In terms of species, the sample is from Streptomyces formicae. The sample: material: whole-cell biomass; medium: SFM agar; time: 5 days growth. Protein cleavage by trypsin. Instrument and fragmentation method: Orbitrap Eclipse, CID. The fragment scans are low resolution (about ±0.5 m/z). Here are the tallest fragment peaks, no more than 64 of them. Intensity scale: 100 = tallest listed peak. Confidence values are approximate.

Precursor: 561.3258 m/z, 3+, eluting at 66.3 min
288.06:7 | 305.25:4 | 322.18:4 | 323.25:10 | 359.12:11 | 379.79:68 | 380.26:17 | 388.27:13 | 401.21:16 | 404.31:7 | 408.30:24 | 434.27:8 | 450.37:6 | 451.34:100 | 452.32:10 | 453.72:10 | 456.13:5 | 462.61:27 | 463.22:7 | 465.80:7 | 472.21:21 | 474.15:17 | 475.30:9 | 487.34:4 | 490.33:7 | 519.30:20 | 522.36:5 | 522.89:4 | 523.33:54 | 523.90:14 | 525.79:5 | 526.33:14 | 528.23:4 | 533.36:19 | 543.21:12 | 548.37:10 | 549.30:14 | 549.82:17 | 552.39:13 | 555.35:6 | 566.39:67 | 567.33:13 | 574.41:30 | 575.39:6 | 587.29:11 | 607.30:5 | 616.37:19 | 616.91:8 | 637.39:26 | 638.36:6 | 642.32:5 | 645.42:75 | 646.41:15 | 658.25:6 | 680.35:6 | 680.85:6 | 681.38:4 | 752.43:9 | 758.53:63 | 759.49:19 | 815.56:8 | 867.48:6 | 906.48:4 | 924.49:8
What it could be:
1) (tmtpro)-VAVAIGDDADK(tmtpro): firm, 99%
Modified residues: a TMTpro tag on the N-terminus and a TMTpro tag on K11 | Theoretical neutral mass: 1680.9543 Da | Precursor mass error: +0.7 ppm | Intensity explained: 70% | Backbone bonds with an ion: 9 of 10 | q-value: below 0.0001 | Protein match: Tellurium resistance protein (KY5_6287, A0A291QIN6) | Location: 158-168 | Taxon: Streptomyces formicae
Peak assignments:
451.34 → y1 +K(tmtpro)
566.39 → y2 +D
637.39 → y3 +A
752.43 → y4 +D
867.48 → y5 +D
924.49 → y6 +G
462.61 → y6^2
519.30 → y7^2 +I
404.31 → b1 +(tmtpro)-V
574.41 → b3 +AV
645.42 → b4 +A
758.53 → b5 +I
379.79 → b5^2
815.56 → b6 +G
408.30 → b6^2
465.80 → b7^2 +D
523.33 → b8^2 +D
616.37 → b10^2 +AD
548.37 → y2-H2O
549.30 → y2-NH3
906.48 → y6-H2O
549.82 → b9-H2O^2
607.30 → b10-H2O^2
452.32 → y1 iso1
567.33 → y2 iso1
575.39 → b3 iso1
638.36 → y3 iso1
646.41 → b4 iso1
759.49 → b5 iso1